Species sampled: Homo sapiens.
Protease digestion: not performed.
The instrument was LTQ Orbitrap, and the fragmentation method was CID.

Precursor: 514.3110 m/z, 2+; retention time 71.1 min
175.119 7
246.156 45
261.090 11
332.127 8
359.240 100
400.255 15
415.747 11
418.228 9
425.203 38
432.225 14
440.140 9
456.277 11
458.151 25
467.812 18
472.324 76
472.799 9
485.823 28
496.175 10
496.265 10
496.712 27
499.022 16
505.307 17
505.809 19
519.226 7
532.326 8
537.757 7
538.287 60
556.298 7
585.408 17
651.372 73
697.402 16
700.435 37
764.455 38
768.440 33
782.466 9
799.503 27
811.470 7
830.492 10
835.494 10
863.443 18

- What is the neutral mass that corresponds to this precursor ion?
  A neutral mass of 1026.607 Da follows from (m/z − 1.00728) × 2.

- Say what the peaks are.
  {"175.119": "y1", "246.156": "y2", "359.240": "y3", "400.255": "y7++", "425.203": "b4-H2O", "472.324": "y4", "505.307": "parent-H2O++", "505.809": "parent-H2O++ M+1", "538.287": "b5-H2O", "556.298": "b5", "585.408": "y5", "651.372": "b6-H2O", "700.435": "y6", "764.455": "b7-H2O", "782.466": "b7", "799.503": "y7", "835.494": "b8-H2O"}

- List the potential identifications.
  EVVDLLLAR
Chance of being right: 0.99

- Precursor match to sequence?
  Theory gives m/z 514.3109; the error is then +0.1 ppm.

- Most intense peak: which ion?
  The ion y3 accounts for m/z 359.240: the last 3 residues (LAR), charge 1+.

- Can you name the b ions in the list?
  b5 and b7.